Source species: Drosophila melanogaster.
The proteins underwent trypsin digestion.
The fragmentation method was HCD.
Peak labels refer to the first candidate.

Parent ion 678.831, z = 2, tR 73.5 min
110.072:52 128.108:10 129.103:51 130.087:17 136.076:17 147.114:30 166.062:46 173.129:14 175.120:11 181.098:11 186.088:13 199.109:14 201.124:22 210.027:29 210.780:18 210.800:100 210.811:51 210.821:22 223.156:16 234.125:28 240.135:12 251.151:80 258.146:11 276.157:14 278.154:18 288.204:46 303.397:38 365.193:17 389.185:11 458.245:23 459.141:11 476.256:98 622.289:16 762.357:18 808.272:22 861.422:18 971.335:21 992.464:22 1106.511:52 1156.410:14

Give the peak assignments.
147.114: y1 +K; 276.157: y2 +E; 762.357: y6; 861.422: y7 +V; 992.464: y8 +M; 1106.511: y9 +N; 622.289: y10^2 +H; 251.151: b2 +IH; 365.193: b3 +N; 129.103: y1-H2O; 130.087: y1-NH3; 258.146: y2-H2O; 223.156: a2; 110.072: Imm-H

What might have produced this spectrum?
IHNMVEEVEEK, probability 0.99

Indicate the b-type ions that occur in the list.
b2 and b3.

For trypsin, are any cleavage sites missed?
Count: 0.

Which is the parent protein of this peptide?
Transmembrane GTPase Marf (Marf, Q7YU24), residues 459 to 469; the same sequence is also encoded elsewhere (other genes: 1).

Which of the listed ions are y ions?
y1, y2, y6, y7, y8, y9 and y10.